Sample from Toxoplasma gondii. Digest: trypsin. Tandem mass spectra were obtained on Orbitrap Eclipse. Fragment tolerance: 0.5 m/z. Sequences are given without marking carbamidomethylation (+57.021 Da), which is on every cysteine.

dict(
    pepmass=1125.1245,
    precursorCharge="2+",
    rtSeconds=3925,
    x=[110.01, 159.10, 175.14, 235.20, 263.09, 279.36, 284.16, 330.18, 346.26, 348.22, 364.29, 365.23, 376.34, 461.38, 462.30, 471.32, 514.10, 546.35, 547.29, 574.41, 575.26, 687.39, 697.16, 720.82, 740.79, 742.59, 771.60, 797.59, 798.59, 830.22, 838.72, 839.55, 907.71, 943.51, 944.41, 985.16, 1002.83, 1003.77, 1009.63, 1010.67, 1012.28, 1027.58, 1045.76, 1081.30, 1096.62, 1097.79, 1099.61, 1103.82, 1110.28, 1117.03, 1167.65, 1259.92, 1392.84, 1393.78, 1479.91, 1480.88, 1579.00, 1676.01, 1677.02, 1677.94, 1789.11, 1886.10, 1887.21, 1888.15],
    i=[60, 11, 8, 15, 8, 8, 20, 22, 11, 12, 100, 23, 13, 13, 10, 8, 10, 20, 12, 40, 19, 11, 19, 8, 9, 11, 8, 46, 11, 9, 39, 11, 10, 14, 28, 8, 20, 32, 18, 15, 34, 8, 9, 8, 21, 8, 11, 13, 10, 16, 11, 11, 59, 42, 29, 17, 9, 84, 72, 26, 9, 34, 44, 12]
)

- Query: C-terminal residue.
  The residue is arginine (R).

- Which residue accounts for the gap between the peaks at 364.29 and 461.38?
  The peaks are 97.09 apart, matching proline (P) with residue mass 97.05.

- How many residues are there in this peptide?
  22 residues.

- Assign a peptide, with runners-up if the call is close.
  * LLHPLPVSPQASPDAAALQAPR, probability 99%

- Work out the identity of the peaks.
  110.01  imm H
175.14  y(1)
346.26  b(3)-H2O
364.29  b(3)
365.23  b(3) isotope
461.38  b(4)
471.32  y(4)
574.41  b(5)
575.26  b(5) isotope
697.16  y(14)^2+
740.79  y(15)^2+
742.59  a(7)
797.59  y(8)
798.59  y(8) isotope
838.72  y(17)^2+
943.51  y(19)^2+
1009.63  y(10)
1012.28  y(20)^2+
1096.62  y(11)
1097.79  y(11) isotope
1167.65  y(12)
1392.84  y(14)
1393.78  y(14) isotope
1479.91  y(15)
1480.88  y(15) isotope
1579.00  y(16)
1676.01  y(17)
1677.02  y(17) isotope
1789.11  y(18)
1886.10  y(19)
1887.21  y(19) isotope